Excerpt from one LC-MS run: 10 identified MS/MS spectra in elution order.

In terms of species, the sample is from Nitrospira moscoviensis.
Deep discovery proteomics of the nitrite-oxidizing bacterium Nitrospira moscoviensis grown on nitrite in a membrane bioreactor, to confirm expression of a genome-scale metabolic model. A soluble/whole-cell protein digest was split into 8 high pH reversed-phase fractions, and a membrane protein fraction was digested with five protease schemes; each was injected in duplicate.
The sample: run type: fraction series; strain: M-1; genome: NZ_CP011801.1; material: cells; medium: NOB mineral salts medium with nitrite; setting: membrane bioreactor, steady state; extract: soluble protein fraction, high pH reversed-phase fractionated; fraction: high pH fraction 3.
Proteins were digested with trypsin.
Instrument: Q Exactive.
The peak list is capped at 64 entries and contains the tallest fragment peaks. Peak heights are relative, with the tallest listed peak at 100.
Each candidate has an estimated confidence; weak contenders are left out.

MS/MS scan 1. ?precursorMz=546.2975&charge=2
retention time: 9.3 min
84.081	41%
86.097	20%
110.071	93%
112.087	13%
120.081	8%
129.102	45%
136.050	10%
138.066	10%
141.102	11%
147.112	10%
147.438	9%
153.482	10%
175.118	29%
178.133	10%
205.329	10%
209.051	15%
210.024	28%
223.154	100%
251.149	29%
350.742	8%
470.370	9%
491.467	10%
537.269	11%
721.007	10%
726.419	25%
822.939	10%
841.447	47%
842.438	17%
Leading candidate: HIDAPTRPGK, probability 90%
Error: -7.2 ppm
Protein's organism: Nitrospira moscoviensis
Residues the ladder does not order: H1-I2, A4-G9
Interpreted peaks: 223.15 is a2 | 110.07 is imm H | 841.45 is y8 | 129.10 is y1-H2O | 84.08 is imm K-NH3 | 251.15 is b2 | 726.42 is y7 | 86.10 is imm L/I | 112.09 is imm R-NH3 | 147.11 is y1

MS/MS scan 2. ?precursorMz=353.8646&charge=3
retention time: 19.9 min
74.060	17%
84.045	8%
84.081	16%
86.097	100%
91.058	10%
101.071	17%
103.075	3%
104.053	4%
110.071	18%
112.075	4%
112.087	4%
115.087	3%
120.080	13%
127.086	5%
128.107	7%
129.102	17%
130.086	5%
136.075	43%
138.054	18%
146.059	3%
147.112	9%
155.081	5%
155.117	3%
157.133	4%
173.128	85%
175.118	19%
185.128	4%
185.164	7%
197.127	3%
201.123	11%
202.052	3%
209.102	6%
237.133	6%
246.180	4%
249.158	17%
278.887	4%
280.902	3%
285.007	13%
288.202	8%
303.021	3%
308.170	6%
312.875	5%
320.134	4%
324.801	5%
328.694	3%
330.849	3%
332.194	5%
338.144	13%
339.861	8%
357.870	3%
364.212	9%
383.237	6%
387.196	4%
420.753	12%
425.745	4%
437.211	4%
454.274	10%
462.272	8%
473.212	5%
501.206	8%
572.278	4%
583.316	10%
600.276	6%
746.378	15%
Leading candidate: TVIYEAHVK, probability 99%
Error: -3.8 ppm
Protein's organism: Nitrospira moscoviensis
Residues the ladder does not order: T1-V2
Interpreted peaks: 86.10 is imm L/I | 173.13 is a2 | 136.08 is imm Y | 110.07 is imm H | 129.10 is y1-H2O | 74.06 is y1 2+ | 84.08 is imm K-NH3 | 746.38 is y6 | 338.14 is int EAH | 201.12 is b2 | 583.32 is y5 | 454.27 is y4 | 147.11 is y1 | 501.21 is int YEAH | 84.05 is imm E-H2O | 209.10 is int AH | 237.13 is int HV | 383.24 is y3 | 308.17 is int AHV | 130.09 is y1-NH3 | 437.21 is int EAHV | 246.18 is y2 | 320.13 is int EAH-H2O

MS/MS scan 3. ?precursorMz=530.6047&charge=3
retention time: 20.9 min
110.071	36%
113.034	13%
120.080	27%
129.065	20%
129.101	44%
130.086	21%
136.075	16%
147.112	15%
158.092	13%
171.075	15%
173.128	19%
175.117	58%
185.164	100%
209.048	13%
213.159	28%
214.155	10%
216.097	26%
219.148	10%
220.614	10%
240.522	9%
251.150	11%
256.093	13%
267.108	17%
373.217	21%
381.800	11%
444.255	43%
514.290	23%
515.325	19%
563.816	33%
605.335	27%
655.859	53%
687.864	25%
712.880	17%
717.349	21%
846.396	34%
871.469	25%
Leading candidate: TNTM(ox)VRPGSDAAVVR, probability 90%
Error: -4.3 ppm
Protein's organism: Nitrospira moscoviensis
Residues the ladder does not order: T1-N2, T3-M4, P7-D10, A11-V14
Interpreted peaks: 175.12 is y1 | 655.86 is y13-CH4SO 2+ | 563.82 is y11 2+ | 216.10 is b2 | 687.86 is y13 2+ | 871.47 is y9 | 514.29 is y10 2+ | 515.33 is y5 | 158.09 is y1-NH3

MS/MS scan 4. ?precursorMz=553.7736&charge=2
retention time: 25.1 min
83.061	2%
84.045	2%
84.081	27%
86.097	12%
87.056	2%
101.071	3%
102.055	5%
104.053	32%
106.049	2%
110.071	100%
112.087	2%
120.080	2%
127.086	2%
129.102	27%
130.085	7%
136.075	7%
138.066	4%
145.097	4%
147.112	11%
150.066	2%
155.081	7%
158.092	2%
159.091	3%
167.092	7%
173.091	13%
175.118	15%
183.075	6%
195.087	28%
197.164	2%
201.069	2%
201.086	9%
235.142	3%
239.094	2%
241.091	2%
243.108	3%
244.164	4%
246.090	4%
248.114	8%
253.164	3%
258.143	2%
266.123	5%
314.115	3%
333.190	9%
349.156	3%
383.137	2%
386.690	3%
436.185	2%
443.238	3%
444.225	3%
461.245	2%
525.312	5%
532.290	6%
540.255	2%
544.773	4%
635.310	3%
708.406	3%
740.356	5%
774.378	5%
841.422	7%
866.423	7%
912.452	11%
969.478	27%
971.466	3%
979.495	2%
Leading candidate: HGATSIMAYR, probability 99%
Error: -1.1 ppm
Protein's organism: Nitrospira moscoviensis
Residues the ladder does not order: T4-I6, M7-Y9
Interpreted peaks: 110.07 is imm H | 104.05 is imm M | 195.09 is b2 | 969.48 is y9 | 175.12 is y1 | 173.09 is int AT | 86.10 is imm L/I | 912.45 is y8 | 248.11 is b3-H2O | 841.42 is y7 | 136.08 is imm Y | 155.08 is int AT-H2O | 167.09 is a2 | 266.12 is b3 | 145.10 is int AT-CO | 349.16 is b4-H2O | 540.26 is y4 | 158.09 is y1-NH3 | 112.09 is imm R-NH3

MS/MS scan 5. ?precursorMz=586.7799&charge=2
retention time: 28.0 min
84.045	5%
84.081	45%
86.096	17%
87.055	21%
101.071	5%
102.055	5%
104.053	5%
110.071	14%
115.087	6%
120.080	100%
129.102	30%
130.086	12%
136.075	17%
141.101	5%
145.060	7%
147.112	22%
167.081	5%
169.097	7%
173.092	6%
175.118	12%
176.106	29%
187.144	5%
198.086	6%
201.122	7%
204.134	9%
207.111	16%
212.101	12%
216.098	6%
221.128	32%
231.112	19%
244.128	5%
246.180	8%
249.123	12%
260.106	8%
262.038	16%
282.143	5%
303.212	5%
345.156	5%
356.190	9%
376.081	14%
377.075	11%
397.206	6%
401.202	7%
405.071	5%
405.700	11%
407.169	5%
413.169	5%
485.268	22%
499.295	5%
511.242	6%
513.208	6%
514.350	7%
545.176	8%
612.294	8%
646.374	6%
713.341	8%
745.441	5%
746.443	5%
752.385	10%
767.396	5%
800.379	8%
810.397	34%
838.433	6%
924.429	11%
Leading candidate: TAEPVNQEER, probability 90%
Error: -1.4 ppm
Protein's organism: Nitrospira moscoviensis
Residues the ladder does not order: T1-A2, E3-N6, Q7-E9
Interpreted peaks: 87.06 is imm N | 175.12 is y1 | 612.29 is b6 | 173.09 is b2 | 102.06 is imm E | 84.05 is imm E-H2O | 101.07 is imm Q

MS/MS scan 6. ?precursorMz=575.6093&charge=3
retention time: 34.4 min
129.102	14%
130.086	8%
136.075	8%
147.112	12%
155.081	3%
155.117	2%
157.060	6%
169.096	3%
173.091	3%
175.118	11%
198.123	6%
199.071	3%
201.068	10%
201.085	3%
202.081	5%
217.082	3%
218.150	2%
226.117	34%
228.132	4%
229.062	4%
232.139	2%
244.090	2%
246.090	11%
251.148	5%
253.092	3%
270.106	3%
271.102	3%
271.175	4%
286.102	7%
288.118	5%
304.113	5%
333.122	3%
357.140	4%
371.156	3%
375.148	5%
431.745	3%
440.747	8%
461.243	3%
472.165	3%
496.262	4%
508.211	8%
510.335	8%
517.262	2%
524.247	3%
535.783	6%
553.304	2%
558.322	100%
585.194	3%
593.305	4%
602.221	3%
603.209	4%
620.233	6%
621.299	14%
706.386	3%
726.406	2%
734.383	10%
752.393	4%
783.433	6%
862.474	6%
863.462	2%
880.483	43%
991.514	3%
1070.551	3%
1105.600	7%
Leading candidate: MNSSEAPQPGTDHLLK, probability 99%
Error: -8.0 ppm
Protein's organism: Nitrospira moscoviensis
Residues the ladder does not order: M1-N2, S4-A6, P7-Q8, T11-D12, H13-L15
Interpreted peaks: 880.48 is y8 | 129.10 is y1-H2O | 621.30 is int PGTDHL | 147.11 is y1 | 246.09 is b2 | 508.21 is int PGTDH | 510.34 is y4 | 440.75 is y8 2+ | 130.09 is y1-NH3 | 1105.60 is y10 | 286.10 is int SSE-H2O | 862.47 is y8-H2O | 783.43 is y7 | 620.23 is b6 | 375.15 is int SSEA | 288.12 is int SEA | 304.11 is int SSE | 229.06 is b2-NH3 | 603.21 is b6-NH3 | 496.26 is y9-NH3 2+ | 991.51 is y9-NH3 | 333.12 is b3 | 602.22 is b6-H2O | 371.16 is int PGTD | 270.11 is int SEA-H2O | 431.75 is y8-H2O 2+ | 863.46 is y8-NH3 | 726.41 is y6 | 553.30 is y10 2+

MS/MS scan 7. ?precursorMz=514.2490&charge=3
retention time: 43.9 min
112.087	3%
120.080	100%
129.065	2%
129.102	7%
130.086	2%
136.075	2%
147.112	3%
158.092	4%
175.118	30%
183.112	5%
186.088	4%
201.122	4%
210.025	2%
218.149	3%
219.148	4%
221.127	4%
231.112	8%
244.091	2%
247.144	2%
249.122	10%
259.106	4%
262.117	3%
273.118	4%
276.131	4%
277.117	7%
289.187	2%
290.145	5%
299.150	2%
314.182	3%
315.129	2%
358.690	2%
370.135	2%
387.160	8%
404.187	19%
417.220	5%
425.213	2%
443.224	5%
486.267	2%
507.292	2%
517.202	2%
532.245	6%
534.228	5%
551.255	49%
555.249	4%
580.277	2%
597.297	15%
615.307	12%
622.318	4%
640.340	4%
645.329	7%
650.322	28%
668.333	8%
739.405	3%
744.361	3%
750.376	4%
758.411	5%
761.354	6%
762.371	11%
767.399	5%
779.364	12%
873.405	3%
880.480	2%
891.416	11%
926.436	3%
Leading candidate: KGQEATFEVFNDR, probability 99%
Error: -4.3 ppm
Protein's organism: Nitrospira moscoviensis
Residues the ladder does not order: K1-Q3, A5-T6
Interpreted peaks: 120.08 is imm F | 551.26 is y4 | 175.12 is y1 | 650.32 is y5 | 404.19 is y3 | 597.30 is b6-H2O | 779.36 is y6 | 615.31 is b6 | 762.37 is b7 | 891.42 is b8 | 249.12 is b5-NH3 2+ | 387.16 is y3-NH3 | 277.12 is int FE | 761.35 is y6-H2O | 534.23 is y4-NH3 | 443.22 is b4 | 290.15 is y2 | 219.15 is int VF-CO | 186.09 is int GQ | 259.11 is int FE-H2O | 273.12 is y2-NH3 | 158.09 is y1-NH3 | 276.13 is y4 2+ | 112.09 is imm R-NH3 | 262.12 is int FN | 744.36 is b7-H2O | 873.41 is b8-H2O | 926.44 is y7 | 314.18 is b3 | 315.13 is int GQE | 299.15 is b6-H2O 2+ | 425.21 is b4-H2O | 247.14 is int VF

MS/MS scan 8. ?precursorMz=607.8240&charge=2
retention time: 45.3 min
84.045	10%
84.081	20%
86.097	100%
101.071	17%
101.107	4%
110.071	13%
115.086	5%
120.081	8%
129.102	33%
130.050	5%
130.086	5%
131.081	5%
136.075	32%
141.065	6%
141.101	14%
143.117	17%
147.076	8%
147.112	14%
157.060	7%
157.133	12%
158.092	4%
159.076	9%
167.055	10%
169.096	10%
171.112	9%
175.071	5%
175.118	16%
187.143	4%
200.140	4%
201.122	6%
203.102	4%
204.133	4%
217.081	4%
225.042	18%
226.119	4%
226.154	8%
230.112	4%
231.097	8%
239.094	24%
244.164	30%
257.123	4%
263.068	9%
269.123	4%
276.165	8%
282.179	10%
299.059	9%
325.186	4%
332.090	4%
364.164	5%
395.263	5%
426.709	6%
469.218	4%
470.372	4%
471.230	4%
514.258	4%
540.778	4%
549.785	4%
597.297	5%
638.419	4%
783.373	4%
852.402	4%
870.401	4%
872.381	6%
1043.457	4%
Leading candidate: M(ox)DSVQPLAIPK, probability 90%
Error: -3.5 ppm
Protein's organism: Nitrospira moscoviensis
Residues the ladder does not order: M1-D2, S3-Q5, P6-I9
Interpreted peaks: 86.10 is imm L/I | 129.10 is y1-H2O | 244.16 is y2 | 84.08 is imm K-NH3 | 101.07 is imm Q | 147.11 is y1 | 282.18 is int PLA | 84.05 is imm Q-NH3 | 263.07 is b2 | 226.15 is y2-H2O | 130.09 is y1-NH3 | 395.26 is int PLAI | 332.09 is b3-H2O | 101.11 is imm K | 638.42 is y6 | 325.19 is int VQP

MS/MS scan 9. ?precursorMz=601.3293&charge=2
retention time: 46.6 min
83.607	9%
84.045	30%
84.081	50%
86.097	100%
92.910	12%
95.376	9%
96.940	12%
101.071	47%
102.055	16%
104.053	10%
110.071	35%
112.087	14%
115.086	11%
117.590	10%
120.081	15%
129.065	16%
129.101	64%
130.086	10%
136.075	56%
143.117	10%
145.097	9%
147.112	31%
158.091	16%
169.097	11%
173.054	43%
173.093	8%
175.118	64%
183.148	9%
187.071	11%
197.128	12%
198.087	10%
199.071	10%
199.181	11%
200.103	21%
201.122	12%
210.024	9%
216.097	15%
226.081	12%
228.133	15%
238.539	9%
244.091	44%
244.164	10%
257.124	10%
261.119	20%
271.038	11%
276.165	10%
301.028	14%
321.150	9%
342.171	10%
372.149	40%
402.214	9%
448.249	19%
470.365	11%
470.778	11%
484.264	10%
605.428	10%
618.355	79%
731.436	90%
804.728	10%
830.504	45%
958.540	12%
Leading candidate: DGAQVIGLTATR, probability 99%
Error: -1.8 ppm
Protein's organism: Nitrospira moscoviensis
Residues the ladder does not order: D1-G2, G7-L8, T9-A10
Interpreted peaks: 86.10 is imm L/I | 731.44 is y7 | 618.36 is y6 | 175.12 is y1 | 101.07 is imm Q | 830.50 is y8 | 244.09 is b3 | 173.05 is b2 | 372.15 is b4 | 84.05 is imm Q-NH3 | 200.10 is int AQ | 448.25 is y4 | 158.09 is y1-NH3 | 129.07 is int GA | 216.10 is a3 | 228.13 is int QV | 112.09 is imm R-NH3 | 226.08 is b3-H2O | 470.78 is y9-H2O 2+ | 276.17 is y2 | 257.12 is int GAQ | 145.10 is int TA-CO | 173.09 is int TA

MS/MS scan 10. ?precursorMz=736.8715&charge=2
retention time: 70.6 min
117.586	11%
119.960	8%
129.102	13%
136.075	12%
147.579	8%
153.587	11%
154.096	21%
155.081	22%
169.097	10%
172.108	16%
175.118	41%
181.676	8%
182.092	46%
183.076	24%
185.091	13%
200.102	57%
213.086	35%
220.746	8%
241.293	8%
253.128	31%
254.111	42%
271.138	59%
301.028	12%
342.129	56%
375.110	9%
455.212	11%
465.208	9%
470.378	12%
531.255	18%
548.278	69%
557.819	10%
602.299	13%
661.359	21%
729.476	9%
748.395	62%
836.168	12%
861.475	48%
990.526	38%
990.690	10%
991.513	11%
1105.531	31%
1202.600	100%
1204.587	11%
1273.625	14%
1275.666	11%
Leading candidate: QAAPDELSLPFER, probability 99%
Error: -1.5 ppm
Protein's organism: Nitrospira moscoviensis
Residues the ladder does not order: Q1-A2, P10-E12
Interpreted peaks: 1202.60 is y10 | 548.28 is y4 | 748.40 is y6 | 271.14 is b3 | 200.10 is b2 | 342.13 is int PDE | 861.48 is y7 | 182.09 is b2-H2O | 254.11 is b3-NH3 | 175.12 is y1 | 990.53 is y8 | 213.09 is int PD | 1105.53 is y9 | 253.13 is b3-H2O | 183.08 is b2-NH3 | 661.36 is y5 | 531.26 is y4-NH3 | 172.11 is a2 | 1273.63 is y11 | 185.09 is int PD-CO | 455.21 is int PDEL | 169.10 is int AP | 465.21 is b5-H2O